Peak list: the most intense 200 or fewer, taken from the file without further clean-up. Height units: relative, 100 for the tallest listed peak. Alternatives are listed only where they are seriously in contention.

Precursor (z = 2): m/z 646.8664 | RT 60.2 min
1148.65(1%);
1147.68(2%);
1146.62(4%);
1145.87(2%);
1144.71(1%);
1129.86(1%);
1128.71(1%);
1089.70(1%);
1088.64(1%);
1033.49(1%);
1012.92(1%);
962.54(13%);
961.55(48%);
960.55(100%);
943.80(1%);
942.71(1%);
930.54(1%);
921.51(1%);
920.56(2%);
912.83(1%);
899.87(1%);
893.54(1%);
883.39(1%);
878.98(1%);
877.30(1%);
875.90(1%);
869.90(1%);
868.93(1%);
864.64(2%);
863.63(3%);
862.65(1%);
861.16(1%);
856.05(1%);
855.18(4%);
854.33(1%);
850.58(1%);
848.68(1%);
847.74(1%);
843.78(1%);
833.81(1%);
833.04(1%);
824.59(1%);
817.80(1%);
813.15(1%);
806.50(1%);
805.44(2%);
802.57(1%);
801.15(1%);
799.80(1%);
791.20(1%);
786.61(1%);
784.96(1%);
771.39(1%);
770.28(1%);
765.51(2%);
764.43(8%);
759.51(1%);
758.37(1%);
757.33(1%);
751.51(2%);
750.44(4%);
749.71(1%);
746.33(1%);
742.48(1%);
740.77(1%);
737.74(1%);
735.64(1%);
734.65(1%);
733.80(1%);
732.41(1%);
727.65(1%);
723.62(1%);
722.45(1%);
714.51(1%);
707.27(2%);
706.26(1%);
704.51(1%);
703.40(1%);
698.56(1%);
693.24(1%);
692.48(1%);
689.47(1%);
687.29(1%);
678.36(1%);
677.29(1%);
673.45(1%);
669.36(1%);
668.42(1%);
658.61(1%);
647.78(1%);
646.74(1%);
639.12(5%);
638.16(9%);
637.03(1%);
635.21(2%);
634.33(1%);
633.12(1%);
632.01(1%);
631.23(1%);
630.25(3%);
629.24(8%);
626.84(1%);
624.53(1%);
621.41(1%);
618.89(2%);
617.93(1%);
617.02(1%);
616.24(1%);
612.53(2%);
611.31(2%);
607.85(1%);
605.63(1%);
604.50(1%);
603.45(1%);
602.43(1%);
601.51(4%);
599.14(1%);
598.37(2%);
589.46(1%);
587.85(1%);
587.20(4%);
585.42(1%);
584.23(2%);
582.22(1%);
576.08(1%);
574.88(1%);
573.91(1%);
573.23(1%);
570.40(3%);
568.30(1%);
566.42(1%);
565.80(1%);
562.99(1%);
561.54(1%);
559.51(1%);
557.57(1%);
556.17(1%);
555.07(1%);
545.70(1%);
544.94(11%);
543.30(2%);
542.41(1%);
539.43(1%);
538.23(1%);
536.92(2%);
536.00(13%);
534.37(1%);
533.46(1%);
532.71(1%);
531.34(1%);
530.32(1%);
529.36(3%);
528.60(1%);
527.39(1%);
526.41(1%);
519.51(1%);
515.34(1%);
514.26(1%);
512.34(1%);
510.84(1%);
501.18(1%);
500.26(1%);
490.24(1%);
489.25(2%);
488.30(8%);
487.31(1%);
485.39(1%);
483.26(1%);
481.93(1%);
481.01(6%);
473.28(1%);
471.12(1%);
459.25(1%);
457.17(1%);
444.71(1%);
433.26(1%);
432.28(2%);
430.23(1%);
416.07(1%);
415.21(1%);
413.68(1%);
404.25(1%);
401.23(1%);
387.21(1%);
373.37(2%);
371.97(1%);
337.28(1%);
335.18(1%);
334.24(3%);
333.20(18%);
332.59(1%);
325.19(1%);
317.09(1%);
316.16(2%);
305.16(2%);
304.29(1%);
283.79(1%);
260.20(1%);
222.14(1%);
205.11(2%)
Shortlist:
#1 FGQPVYIDILK (99%)
Mods: none
Formula: C63H97N13O16
Calculated monoisotopic mass: 1291.7176 Da
Mass error: +0.5 ppm
Explained intensity: 57%
Residues whose order the peaks leave open: F1-G2, D8-L10
Fragment assignments:
* 488.30 = y4
* 601.51 = y5
* 764.43 = y6
* 863.63 = y7
* 960.55 = y8
* 481.01 = y8++
* 544.94 = y9++
* 205.11 = b2
* 333.20 = b3
* 529.36 = b5
* 805.44 = b7
* 1146.62 = b10
* 536.00 = y9-H2O++
* 638.16 = parent-H2O++
* 489.25 = y4 isotope
* 530.32 = b5 isotope
* 602.43 = y5 isotope
* 765.51 = y6 isotope
* 806.50 = b7 isotope
* 864.64 = y7 isotope
* 961.55 = y8 isotope
* 1147.68 = b10 isotope

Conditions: Experimental condition: run type: fraction series; organism: Methanosaeta and Candidatus Velamenicoccus archaeovorus (enrichment culture); material: cells; medium: methanogenic medium with limonene as carbon source; fraction: gel slice 01. The digest was prepared with trypsin. Run on LTQ Orbitrap Velos, fragmented with CID. Fragments were measured at unit resolution, so match them within 0.5 m/z.